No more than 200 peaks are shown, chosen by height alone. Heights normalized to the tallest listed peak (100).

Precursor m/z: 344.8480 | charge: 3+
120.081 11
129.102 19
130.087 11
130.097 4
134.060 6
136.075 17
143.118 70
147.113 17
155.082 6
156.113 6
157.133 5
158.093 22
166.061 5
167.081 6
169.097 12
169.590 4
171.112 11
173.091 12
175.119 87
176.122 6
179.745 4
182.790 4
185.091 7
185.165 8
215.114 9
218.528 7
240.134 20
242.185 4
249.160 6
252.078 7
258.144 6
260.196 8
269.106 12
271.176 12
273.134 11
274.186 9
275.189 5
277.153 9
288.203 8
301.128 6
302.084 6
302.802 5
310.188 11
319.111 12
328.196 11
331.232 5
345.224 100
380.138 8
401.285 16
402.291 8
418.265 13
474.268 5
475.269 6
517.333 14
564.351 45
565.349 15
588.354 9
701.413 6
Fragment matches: 175.119: y1 +R, 288.203: y2 +I, 401.285: y3 +I, 564.351: y4 +Y, 701.413: y5 +H, 158.093: y1-NH3, 271.176: y2-NH3, 173.091: a2, 136.075: imm. Y, 176.122: y1 13C, 402.291: y3 13C, 565.349: y4 13C
Top candidate: AEMHYIIR (0.99)
PTMs: none; Formula: C46H73N13O12S; Error: -0.1 ppm; Intensity explained: 32%; Bond coverage: 5 of 7; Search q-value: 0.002; Species: Proteus mirabilis

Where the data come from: The study's record names Candida albicans and Proteus mirabilis HI4320. Sample details: strain: HI4320; medium: KBM cell culture medium; treatment: none (unconditioned medium); time: 5 h. Protein digestion was performed with trypsin. Instrument of acquisition: Q Exactive HF.